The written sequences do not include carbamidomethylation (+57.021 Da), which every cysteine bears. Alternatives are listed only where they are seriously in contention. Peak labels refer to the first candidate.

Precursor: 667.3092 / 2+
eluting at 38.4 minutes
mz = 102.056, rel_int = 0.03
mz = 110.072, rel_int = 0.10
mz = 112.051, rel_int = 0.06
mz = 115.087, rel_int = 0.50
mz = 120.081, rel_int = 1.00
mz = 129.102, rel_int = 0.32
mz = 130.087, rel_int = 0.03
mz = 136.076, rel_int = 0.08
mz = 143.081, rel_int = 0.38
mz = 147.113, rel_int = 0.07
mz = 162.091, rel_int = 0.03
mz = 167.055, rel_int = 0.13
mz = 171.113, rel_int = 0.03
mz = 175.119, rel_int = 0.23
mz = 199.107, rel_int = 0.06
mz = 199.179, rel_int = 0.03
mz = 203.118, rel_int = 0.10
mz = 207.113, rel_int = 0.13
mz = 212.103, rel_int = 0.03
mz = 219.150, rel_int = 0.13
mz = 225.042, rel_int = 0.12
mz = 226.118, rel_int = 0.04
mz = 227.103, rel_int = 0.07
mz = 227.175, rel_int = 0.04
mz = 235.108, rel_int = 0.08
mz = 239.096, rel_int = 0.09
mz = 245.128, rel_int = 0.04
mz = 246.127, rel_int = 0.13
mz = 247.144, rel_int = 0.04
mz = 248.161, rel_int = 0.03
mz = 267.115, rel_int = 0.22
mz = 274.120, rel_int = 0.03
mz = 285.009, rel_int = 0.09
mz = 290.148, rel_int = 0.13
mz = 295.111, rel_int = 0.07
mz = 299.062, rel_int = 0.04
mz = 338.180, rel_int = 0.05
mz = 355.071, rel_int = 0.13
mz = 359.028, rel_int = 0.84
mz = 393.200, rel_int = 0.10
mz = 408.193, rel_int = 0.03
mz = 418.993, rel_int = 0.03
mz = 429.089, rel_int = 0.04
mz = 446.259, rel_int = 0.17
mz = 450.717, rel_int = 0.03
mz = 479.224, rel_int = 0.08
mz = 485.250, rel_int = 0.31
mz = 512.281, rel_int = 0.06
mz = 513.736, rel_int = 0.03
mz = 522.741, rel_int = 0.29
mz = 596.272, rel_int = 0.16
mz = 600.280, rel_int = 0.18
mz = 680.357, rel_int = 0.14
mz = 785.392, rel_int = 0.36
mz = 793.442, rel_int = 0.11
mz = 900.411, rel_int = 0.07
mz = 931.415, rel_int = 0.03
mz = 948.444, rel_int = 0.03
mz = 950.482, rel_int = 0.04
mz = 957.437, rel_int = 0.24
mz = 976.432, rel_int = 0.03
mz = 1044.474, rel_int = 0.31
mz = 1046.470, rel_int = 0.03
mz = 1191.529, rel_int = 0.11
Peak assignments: y1 +R 175.119, y2 +Y 338.180, y3 +F 485.250, y4 +D 600.280, y6 +GK 785.392, y6++ 393.200, y7 +D 900.411, y7++ 450.717, y8 +G 957.437, y8++ 479.224, y9 +S 1044.474, y9++ 522.741, y10 +F 1191.529, y10++ 596.272, b1 +(carb)-V 143.081, b2 +F 290.148, y9-H2O++ 513.736, a1 115.087, int(FS-CO) 207.113, int(FS) 235.108, F immonium 120.081, Y immonium 136.076
Interpretation: (carb)-VFSGDGKDFYR
Est. probability: 0.99
Chemical formula: C60H84N16O19
Calculated mass: 1332.6099 Da
Precursor mass error: -4.5 ppm
Observed mass: 1332.604 Da
Order taken from the database: G6-K7

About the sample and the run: Organism: Homo sapiens. Sample conditions: material: lung tissue; clinical group: adjacent non-tumor lung; method: label-free LC-MS/MS, Q Exactive, basic reversed-phase fractionation; fraction: bRPLC fraction 04. Protease for the digest: trypsin. Fragmentation | HCD.